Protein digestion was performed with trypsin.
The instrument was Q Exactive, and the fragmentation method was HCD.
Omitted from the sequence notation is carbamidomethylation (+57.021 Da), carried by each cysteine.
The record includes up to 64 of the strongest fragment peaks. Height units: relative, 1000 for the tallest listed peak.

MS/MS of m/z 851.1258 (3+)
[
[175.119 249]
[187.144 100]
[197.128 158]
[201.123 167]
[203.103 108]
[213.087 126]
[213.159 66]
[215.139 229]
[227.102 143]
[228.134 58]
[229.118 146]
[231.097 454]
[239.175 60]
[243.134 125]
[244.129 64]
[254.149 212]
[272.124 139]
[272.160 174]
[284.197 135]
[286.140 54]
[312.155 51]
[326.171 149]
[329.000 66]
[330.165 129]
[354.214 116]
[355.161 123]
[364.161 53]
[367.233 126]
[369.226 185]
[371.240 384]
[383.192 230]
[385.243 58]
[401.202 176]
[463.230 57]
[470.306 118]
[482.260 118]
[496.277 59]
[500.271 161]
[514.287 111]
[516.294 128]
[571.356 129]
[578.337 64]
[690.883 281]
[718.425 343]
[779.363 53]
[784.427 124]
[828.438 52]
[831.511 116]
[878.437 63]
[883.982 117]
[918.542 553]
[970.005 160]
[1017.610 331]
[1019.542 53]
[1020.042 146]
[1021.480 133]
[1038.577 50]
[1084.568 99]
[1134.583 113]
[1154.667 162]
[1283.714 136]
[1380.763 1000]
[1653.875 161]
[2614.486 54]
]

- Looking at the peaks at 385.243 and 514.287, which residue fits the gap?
  The gap comes to 129.044. The residue that fits is glutamate (E), residue mass 129.043.

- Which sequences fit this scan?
  #1 IGLTEVGDISWPEHVSIFTVPVR (99%)

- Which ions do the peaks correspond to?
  {"175.119": "y1+", "371.240": "y3+", "470.306": "y4+", "571.356": "y5+", "718.425": "y6+", "831.511": "y7+", "918.542": "y8+", "1017.610": "y9+", "1154.667": "y10+", "1283.714": "y11+", "1380.763": "y12+", "690.883": "y12++", "1653.875": "y14+", "883.982": "y15++", "970.005": "y17++", "1019.542": "y18++", "1134.583": "y20++", "284.197": "b3+", "385.243": "b4+", "514.287": "b5+", "354.214": "y3-NH3+", "367.233": "b4-H2O+", "496.277": "b5-H2O+", "187.144": "internal LT-CO", "197.128": "internal VP", "201.123": "internal IS", "203.103": "internal TE-CO", "213.087": "internal TE-H2O", "215.139": "internal LT", "227.102": "internal PE", "229.118": "internal EV", "231.097": "internal TE", "254.149": "internal GLT-H2O", "272.124": "internal VGD", "272.160": "internal GLT", "286.140": "internal EVG", "312.155": "internal TEV-H2O", "330.165": "internal TEV", "364.161": "internal PEH", "401.202": "internal GLTE", "463.230": "internal PEHV"}

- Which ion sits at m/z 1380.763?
  The peak at m/z 1380.763 is assigned to y12+, which represents the last 12 residues (PEHVSIFTVPVR), charge 1+.